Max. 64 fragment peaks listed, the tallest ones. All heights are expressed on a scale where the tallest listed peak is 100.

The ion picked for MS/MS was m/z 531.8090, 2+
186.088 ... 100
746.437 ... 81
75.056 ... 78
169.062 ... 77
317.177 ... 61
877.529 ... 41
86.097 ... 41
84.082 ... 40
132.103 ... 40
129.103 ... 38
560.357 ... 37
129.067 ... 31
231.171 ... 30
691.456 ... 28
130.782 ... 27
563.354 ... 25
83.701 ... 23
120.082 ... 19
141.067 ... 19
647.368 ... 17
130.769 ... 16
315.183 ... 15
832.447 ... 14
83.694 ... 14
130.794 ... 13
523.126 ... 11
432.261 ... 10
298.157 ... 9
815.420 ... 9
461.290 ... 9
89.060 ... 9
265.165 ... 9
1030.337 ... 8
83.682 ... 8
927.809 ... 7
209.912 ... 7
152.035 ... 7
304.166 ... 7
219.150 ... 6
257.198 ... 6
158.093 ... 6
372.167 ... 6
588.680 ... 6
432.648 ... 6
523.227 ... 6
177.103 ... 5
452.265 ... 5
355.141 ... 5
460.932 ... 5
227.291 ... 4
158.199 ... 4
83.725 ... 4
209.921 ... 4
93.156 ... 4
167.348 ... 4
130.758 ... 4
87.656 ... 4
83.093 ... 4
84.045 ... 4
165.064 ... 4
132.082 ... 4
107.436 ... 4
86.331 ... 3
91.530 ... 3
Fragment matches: 132.103 y1, 231.171 y2, 563.354 y5, 691.456 y6, 877.529 y7, 186.088 b2, 372.167 b3, 832.447 b7, 169.062 b2-NH3, 355.141 b3-NH3, 815.420 b7-NH3, 158.093 a2, 304.166 internal GFV, 432.261 internal KGFV, 461.290 internal KKGF, 84.045 immonium Q-NH3, 84.082 immonium K-NH3, 86.097 immonium L/I, 120.082 immonium F
Best match: GQWKKGFVL
Confidence: 99%
Runners-up: none close
Modified residues: none | Intensity explained: 44% | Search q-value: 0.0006 | Neutral mass: 1061.603 Da | Order not fixed by the main ion series: G1-Q2, K5-F7

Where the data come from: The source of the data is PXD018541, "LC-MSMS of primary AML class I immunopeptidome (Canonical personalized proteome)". Source species: Homo sapiens. About 98 million thawed leukemic blasts were snap-frozen. MHC class I peptides were immunopurified and analysed by label-free LC-MS/MS on a Q Exactive HF, mostly in two technical replicates per sample. Conditions of this sample: material: leukemic blasts; clinical group: acute myeloid leukemia; extract: MHC class I peptides. The peptides were not produced by a protease digestion step. Spectrometer: Q Exactive HF.